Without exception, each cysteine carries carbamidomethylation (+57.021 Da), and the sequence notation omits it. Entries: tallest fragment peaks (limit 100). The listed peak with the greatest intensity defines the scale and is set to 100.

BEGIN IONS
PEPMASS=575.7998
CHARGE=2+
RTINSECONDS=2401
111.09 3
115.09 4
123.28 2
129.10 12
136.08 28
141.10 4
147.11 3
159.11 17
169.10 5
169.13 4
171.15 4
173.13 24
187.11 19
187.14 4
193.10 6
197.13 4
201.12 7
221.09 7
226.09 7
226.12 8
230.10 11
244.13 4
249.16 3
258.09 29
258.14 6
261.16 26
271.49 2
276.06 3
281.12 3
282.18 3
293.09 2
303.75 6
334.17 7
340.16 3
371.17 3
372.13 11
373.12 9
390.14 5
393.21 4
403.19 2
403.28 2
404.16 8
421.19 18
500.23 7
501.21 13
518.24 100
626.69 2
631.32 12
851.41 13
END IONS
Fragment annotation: 129.10 [y1-H2O], 136.08 [immonium Y], 147.11 [y1], 159.11 [a2], 169.10 [b2-H2O], 173.13 [internal SI-CO], 187.11 [b2], 193.10 [internal GY-CO], 201.12 [internal SI], 221.09 [internal GY], 230.10 [internal PC-CO], 244.13 [y2-NH3], 258.09 [internal PC], 258.14 [internal SIG], 261.16 [y2], 282.18 [b3-H2O], 334.17 [internal IGY], 371.17 [internal LPC], 372.13 [internal PCN], 404.16 [y3-NH3], 421.19 [y3], 500.23 [y4-H2O], 501.21 [y4-NH3], 518.24 [y4], 631.32 [y5], 851.41 [y7]
Rank 1: VSIGYLPCNK
Certainty: very strong
Mods: only the fixed ones
Molecular formula: C51H83N13O15S
Precursor mass error: -0.2 ppm
Order taken from the database: V1-S2, G4-Y5

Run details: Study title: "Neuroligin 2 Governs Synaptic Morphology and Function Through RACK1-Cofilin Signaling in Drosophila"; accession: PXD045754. Source species: Drosophila melanogaster. Conditions of this sample: extract: affinity pull-down. The proteins were cleaved with trypsin. Spectra were acquired by HCD fragmentation; the instrument was Q Exactive.